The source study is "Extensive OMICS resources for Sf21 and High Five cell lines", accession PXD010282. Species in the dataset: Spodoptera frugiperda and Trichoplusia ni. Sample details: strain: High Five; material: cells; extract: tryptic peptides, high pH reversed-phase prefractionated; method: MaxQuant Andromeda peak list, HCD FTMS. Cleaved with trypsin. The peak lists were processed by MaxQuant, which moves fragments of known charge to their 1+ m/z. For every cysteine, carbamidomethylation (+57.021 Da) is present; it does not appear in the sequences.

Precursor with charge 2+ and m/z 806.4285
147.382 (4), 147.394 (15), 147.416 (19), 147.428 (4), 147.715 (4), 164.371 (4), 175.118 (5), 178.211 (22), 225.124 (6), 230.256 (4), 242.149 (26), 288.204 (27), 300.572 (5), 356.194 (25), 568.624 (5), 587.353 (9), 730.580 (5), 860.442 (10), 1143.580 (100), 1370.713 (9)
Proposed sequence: LQNLPWSAN[+0.9840]ALDIR
Reliability: 0.95
Mass error: +0.5 ppm
Share of listed intensity explained: 70%
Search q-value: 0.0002
Measured neutral mass: 1610.842 Da
Residues whose order the peaks leave open: L1-Q2, P5-W6, S7-N9, A10-D12
Fragment matches:
175.12,y1
225.12,b2-NH3
242.15,b2
288.20,y2
356.19,b3
587.35,y5
860.44,y8
1143.58,y10
1370.71,y12